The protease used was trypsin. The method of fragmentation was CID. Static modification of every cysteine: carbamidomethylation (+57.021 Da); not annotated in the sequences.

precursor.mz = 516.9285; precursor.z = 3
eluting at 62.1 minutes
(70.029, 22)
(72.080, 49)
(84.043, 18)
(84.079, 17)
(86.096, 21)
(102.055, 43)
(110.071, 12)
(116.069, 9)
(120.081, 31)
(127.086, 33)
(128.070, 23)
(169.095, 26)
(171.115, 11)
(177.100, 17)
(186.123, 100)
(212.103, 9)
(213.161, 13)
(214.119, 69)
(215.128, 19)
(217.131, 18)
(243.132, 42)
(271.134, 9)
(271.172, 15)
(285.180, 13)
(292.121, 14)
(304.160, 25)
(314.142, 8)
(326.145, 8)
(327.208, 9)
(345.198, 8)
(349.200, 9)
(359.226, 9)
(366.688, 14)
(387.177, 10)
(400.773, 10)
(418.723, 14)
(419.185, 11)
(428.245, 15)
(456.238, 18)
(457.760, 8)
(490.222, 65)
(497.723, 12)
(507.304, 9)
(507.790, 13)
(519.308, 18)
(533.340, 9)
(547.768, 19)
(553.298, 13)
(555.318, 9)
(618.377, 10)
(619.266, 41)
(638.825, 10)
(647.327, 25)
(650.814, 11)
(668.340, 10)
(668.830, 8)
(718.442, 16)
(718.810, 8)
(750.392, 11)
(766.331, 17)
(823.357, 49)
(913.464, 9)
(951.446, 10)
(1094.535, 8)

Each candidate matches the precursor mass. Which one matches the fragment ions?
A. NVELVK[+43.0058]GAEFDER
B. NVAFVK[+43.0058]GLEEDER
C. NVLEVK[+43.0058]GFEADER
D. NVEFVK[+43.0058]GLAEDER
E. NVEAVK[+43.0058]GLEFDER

Candidate C. Looking at matched b and y ions, we get 9 for A, 4 for B, 12 for C, 6 for D and 4 for E.

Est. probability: 0.90
Peak labels: 186.12 is a2, 214.12 is b2, 490.22 is y4, 72.08 is Imm-V, 823.36 is y7, 102.06 is Imm-E, 243.13 is int. LE, 619.27 is y5, 120.08 is Imm-F, 304.16 is y2, 86.10 is Imm-L/I, 456.24 is b4, 84.04 is Imm-E-H2O, 766.33 is y6, 497.72 is y8++, 419.19 is y3, 668.34 is y11++, 327.21 is b3, 913.46 is b8-NH3, 555.32 is b5